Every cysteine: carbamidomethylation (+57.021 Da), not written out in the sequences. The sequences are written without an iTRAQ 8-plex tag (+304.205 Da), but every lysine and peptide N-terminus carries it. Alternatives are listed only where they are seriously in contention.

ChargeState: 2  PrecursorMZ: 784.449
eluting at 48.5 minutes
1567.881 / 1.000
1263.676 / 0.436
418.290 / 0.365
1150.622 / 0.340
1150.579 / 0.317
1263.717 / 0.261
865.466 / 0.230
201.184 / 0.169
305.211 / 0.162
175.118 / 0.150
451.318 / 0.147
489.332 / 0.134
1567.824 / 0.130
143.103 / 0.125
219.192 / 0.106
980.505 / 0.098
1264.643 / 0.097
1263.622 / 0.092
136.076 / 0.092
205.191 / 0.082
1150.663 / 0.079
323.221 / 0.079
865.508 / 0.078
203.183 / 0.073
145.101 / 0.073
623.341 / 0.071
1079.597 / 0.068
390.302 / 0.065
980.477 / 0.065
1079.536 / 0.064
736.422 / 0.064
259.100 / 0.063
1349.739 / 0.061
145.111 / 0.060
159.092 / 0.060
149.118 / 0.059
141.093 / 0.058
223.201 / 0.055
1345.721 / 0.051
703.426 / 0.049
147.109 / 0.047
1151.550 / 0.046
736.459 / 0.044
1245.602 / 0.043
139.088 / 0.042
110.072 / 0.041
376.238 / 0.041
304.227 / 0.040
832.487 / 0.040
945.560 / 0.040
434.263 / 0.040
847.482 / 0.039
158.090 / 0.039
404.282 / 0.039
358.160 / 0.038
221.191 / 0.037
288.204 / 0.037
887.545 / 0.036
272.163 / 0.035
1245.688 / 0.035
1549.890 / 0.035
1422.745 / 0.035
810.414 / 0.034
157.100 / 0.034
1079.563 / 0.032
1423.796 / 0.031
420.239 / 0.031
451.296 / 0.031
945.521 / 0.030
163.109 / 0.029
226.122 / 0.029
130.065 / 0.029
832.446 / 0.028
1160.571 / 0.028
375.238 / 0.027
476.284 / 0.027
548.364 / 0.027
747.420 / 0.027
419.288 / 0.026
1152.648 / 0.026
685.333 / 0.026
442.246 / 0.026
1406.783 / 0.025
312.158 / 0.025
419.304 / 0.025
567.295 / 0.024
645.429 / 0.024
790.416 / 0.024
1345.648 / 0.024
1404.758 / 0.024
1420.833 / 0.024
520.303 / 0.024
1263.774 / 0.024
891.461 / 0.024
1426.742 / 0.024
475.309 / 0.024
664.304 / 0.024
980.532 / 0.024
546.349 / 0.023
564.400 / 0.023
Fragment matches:
y1 +R 175.12
y2 +L 288.20
y3 +S 375.24
y4 +T 476.28
y5 +F 623.34
y6 +L 736.42
y7 +E 865.47
y8 +D 980.51
y9 +V 1079.56
y10 +A 1150.62
b1 +I 418.29
b2 +A 489.33
b4 +VD 703.43
b5 +E 832.49
b6 +L 945.56
y1-NH3 158.09
y7-H2O 847.48
y10-NH3++ 567.30
a1 390.30
int(DEL) 358.16
intact tag 305.21
Putative peptide: IAVDELFTSLR
Probability correct: 0.99
Chemical formula: C64[13C]7H118N17[15N]O21; Calculated monoisotopic mass: 1566.8924 Da; Intensity explained: 27%; Source protein: Sec1 family domain containing 2 (SCFD2, A0ABI7VZZ9); Position in protein: 535-545; Protein's organism: Felis catus; Order not shown by the fragments: none

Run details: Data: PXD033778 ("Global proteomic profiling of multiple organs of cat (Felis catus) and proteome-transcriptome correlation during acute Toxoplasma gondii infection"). The analysed material came from Felis catus. Sample details: time: 7 days post-infection. Peptides were generated by digestion with trypsin. Which instrument? TripleTOF 5600.